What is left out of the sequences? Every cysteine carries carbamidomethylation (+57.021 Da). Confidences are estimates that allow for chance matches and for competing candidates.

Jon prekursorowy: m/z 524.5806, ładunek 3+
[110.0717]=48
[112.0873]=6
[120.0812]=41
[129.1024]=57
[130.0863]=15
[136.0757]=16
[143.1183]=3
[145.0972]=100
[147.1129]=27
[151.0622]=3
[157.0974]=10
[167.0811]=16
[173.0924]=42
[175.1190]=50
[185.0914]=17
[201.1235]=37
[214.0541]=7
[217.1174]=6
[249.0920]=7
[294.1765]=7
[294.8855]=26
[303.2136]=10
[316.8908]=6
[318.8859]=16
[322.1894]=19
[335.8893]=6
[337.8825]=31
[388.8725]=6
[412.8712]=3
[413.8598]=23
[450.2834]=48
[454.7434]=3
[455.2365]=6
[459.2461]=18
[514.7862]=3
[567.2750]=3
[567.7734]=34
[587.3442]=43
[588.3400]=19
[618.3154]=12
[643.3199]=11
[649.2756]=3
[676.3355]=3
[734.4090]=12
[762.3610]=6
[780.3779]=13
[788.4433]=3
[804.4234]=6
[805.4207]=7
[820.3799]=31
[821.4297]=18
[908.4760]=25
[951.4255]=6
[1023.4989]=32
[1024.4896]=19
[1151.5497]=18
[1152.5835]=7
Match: TATM[Oxidation]QDSSFHFRK
P(correct): 0.99
Modifications: oxidation on M4; Elemental formula: C67H102N20O22S; Error: +0.1 ppm; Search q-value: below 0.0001; Observed mass: 1570.720 Da
Ions assigned:
[110.0717]=48 Imm-H
[112.0873]=6 Imm-R-NH3
[120.0812]=41 Imm-F
[129.1024]=57 y1-H2O
[130.0863]=15 y1-NH3
[136.0757]=16 none
[143.1183]=3 none
[145.0972]=100 a2
[147.1129]=27 y1
[151.0622]=3 none
[157.0974]=10 none
[167.0811]=16 none
[173.0924]=42 b2
[175.1190]=50 none
[185.0914]=17 none
[201.1235]=37 none
[214.0541]=7 none
[217.1174]=6 none
[249.0920]=7 int(TM[Oxidation])
[294.1765]=7 y4++
[294.8855]=26 none
[303.2136]=10 y2
[316.8908]=6 none
[318.8859]=16 none
[322.1894]=19 none
[335.8893]=6 none
[337.8825]=31 none
[388.8725]=6 none
[412.8712]=3 none
[413.8598]=23 none
[450.2834]=48 y3
[454.7434]=3 y7++
[455.2365]=6 none
[459.2461]=18 none
[514.7862]=3 none
[567.2750]=3 y9-H2O++
[567.7734]=34 y9-NH3++
[587.3442]=43 y4
[588.3400]=19 none
[618.3154]=12 none
[643.3199]=11 none
[649.2756]=3 none
[676.3355]=3 none
[734.4090]=12 y5
[762.3610]=6 none
[780.3779]=13 none
[788.4433]=3 none
[804.4234]=6 y6-NH3
[805.4207]=7 none
[820.3799]=31 none
[821.4297]=18 y6
[908.4760]=25 y7
[951.4255]=6 none
[1023.4989]=32 y8
[1024.4896]=19 none
[1151.5497]=18 y9
[1152.5835]=7 none

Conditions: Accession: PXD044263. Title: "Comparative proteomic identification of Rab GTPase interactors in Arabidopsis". Sample species: Arabidopsis thaliana. Liquid-grown seedling roots treated with NAA; DTSSP crosslinking, microsome solubilisation in CHAPS, anti-GFP magnetic bead co-IP; short SDS-PAGE, in-gel trypsin digestion; C18 nanoLC 60 min gradient, Q Exactive HF, top-12 HCD. Conditions of this sample: strain: Col-0; material: roots; treatment: naphthyl acetic acid; dose: 5 µM; time: 3 days after treatment (17 days growth); medium: 0.3x Murashige and Skoog, 1% sucrose, liquid; extract: anti-GFP co-immunoprecipitation of crosslinked microsomes. Proteolysis was carried out with trypsin.